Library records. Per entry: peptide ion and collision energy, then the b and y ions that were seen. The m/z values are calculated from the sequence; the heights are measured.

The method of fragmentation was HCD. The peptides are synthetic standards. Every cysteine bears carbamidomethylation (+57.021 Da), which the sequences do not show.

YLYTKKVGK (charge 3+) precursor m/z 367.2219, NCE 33
147.113 → 560 "y1+"
204.134 → 620 "y2+"
277.155 → 280 "b2+"
280.200 → 40 "y5++"
303.203 → 740 "y3+"
330.724 → 270 "y6++"
412.255 → 620 "y7++"
431.298 → 740 "y4+"
468.797 → 150 "y8++"
559.393 → 680 "y5+"
660.440 → 1000 "y6+"
823.504 → 210 "y7+"

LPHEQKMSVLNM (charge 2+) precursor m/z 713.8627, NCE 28
150.058 → 50 "y1+"
211.144 → 40 "b2+"
264.101 → 210 "y2+"
348.203 → 70 "b3+"
377.185 → 70 "y3+"
476.254 → 20 "y4+"
477.246 → 60 "b4+"
525.774 → 90 "b9++"
582.316 → 120 "b10++"
605.304 → 30 "b5+"
608.794 → 1000 "y10++"
639.337 → 100 "b11++"
657.321 → 270 "y11++"
733.399 → 20 "b6+"
822.421 → 20 "y7+"
864.440 → 20 "b7+"
950.480 → 30 "y8+"
951.472 → 40 "b8+"
1050.540 → 90 "b9+"
1079.522 → 50 "y9+"
1163.624 → 120 "b10+"
1216.581 → 80 "y10+"

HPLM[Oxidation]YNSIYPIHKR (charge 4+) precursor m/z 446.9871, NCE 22
175.119 → 24 "y1+"
235.119 → 106 "b2+"
248.123 → 188 "b4++"
309.524 → 12 "y7+++"
325.708 → 318 "y5++"
329.655 → 24 "b5++"
338.535 → 35 "y8+++"
348.203 → 271 "b3+"
376.549 → 24 "y9+++"
386.676 → 94 "b6++"
407.240 → 1000 "y6++"
430.192 → 153 "b7++"
440.273 → 59 "y3+"
463.782 → 259 "y7++"
495.238 → 506 "b4+"
507.298 → 835 "y8++"
549.961 → 35 "y13+++"
553.357 → 35 "y4+"
564.320 → 200 "y9++"
645.851 → 71 "y10++"
650.410 → 318 "y5+"
658.302 → 141 "b5+"
772.345 → 47 "b6+"
813.473 → 118 "y6+"
859.377 → 35 "b7+"